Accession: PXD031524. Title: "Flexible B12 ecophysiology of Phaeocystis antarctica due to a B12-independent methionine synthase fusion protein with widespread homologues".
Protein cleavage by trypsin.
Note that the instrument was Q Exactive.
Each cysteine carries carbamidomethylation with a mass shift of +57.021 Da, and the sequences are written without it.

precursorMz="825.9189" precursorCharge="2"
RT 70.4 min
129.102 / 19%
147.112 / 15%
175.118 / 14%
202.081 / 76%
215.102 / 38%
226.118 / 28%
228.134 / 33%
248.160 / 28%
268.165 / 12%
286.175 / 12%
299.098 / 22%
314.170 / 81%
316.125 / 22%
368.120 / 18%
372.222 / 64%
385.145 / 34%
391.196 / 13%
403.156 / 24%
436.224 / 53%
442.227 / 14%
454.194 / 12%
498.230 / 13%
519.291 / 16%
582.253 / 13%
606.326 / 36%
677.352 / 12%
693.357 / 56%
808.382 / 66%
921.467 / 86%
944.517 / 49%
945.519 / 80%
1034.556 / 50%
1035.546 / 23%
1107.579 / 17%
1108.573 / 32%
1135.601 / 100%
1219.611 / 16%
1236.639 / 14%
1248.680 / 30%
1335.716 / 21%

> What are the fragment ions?
y1: 147.112
y2: 248.160
y4: 436.224
y6: 606.326
y7: 693.357
y8: 808.382
y9: 921.467
y10: 1034.556
y11: 1135.601
y12: 1248.680
y13: 1335.716
b2: 202.081
b3: 316.125
b4: 403.156
y1-18: 129.102
b3-17: 299.098
b4-18: 385.145
b5-18: 498.230
int GIG: 228.134

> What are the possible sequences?
SNNSLTIIDSGIGMTK, confident

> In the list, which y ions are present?
y1, y2, y4, y6, y7, y8, y9, y10, y11, y12 and y13.

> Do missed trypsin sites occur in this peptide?
No, none.

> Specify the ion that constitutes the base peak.
Identity of m/z 1135.601: y11 - the last 11 residues (TIIDSGIGMTK), charge 1+.